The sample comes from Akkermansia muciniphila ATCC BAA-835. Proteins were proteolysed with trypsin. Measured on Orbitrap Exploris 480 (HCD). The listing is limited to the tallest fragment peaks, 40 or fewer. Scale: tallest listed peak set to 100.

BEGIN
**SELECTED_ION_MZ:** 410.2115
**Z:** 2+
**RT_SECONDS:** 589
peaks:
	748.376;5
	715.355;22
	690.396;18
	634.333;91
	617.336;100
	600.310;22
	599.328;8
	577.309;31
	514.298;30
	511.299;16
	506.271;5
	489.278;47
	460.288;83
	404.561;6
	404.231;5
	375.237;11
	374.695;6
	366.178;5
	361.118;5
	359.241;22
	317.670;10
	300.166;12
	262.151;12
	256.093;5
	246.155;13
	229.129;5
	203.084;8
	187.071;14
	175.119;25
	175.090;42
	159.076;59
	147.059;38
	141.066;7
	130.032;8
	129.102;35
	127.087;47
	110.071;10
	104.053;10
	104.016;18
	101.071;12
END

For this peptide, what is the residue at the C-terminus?
Arginine, i.e. R.

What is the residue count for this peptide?
Residue count: 7.

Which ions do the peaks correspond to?
617.336 is y5; 489.278 is y4; 175.090 is a2; 175.119 is y1; 600.310 is y5-NH3; 300.166 is y5-H2O 2+; 262.151 is y2; 101.071 is imm(Q); 375.237 is y3; 104.053 is imm(M); 203.084 is b2; 599.328 is y5-H2O; 374.695 is y6 2+; 748.376 is y6; 366.178 is y6-NH3 2+

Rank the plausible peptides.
{"AMQNLSR": "99%"}

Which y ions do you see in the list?
y1, y2, y3, y4, y5 and y6.